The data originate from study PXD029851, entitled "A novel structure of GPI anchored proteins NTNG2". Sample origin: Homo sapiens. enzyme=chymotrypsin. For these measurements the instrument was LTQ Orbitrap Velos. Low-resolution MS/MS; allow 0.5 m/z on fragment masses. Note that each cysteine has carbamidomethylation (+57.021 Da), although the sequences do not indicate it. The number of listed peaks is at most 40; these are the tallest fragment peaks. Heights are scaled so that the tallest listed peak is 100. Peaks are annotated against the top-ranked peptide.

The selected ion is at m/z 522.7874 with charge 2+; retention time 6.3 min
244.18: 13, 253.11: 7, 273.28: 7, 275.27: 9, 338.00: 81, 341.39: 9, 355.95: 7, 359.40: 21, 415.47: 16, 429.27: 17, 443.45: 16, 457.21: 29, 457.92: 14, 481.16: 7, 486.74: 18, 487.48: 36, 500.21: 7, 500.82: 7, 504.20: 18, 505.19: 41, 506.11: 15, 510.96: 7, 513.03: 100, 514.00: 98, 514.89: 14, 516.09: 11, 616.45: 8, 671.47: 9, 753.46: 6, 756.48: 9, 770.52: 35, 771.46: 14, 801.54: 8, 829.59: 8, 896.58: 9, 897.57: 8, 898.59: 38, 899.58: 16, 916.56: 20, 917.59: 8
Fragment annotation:
mz,ion
275.27,y2 +KQ
487.48,y4 +LV
244.18,y4^2
616.45,y5 +E
916.56,y8 +NAD
429.27,b4
671.47,b6 +EL
770.52,b7 +V
898.59,b8 +K
753.46,b7-17
771.46,b7 iso1
917.59,y8 iso1
Potential peptides: {"KNADELVKQ": "99%"}
Matched intensity: 26%
Bond coverage: 6 of 8
Protein: T-complex protein 1 subunit alpha (TCP1, P17987)
Residues: 102-110
Measured neutral mass: 1043.560 Da